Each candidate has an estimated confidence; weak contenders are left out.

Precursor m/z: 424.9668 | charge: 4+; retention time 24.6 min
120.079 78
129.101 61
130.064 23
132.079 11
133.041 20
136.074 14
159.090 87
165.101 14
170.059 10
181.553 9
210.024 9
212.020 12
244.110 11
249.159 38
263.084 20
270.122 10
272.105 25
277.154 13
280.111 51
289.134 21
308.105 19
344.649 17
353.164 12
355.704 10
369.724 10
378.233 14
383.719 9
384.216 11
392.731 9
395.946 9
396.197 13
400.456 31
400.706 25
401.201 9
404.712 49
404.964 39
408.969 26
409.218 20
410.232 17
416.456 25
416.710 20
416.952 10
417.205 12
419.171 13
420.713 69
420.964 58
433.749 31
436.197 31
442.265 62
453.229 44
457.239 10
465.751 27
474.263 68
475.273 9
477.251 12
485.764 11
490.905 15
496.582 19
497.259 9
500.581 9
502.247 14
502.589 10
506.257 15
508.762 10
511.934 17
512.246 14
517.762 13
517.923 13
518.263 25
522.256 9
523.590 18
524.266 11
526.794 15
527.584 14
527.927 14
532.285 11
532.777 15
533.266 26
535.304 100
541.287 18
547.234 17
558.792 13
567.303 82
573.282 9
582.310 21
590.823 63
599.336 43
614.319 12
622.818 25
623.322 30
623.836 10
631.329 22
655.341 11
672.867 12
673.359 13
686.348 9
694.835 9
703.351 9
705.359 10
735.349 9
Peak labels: 120.079: F immonium, 159.090: W immonium, 272.105: b2-NH3, 289.134: b2, 378.233: y6-CH4SO 2+, 408.969: parent-CH4SO 4+, 409.218: parent-CH4SO 4+ 13C, 410.232: y6 2+, 419.171: b3-NH3, 420.713: parent-NH3 4+, 420.964: parent-NH3 4+ 13C, 436.197: b3, 442.265: y7-CH4SO 2+, 465.751: y7-NH3 2+, 474.263: y7 2+, 517.762: b7 2+, 523.590: y11 3+, 532.285: y4-NH3, 535.304: y8-CH4SO 2+, 547.234: b4-NH3, 558.792: y8-NH3 2+, 567.303: y8 2+, 599.336: y9-CH4SO 2+, 622.818: y9-NH3 2+, 623.322: y9-NH3 2+ 13C, 631.329: y9 2+
First choice: KC[Carbamidomethyl]FQWQRNM[Oxidation]RKV
Posterior probability: 0.99
Calculated mass: 1695.8450 Da | Intensity explained: 44% | Backbone bonds with an ion: 7 of 11 | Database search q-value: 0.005 | Protein match: Lactotransferrin (LTF, P02788) | Organism: Homo sapiens | Measured neutral mass: 1695.838 Da

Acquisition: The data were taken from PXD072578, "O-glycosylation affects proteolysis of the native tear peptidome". organism=Homo sapiens. Recorded for this sample: material: tear fluid; extract: endogenous peptides (10 kDa filtrate). The samples were not digested with a protease. Instrument and fragmentation method: Orbitrap Eclipse, HCD.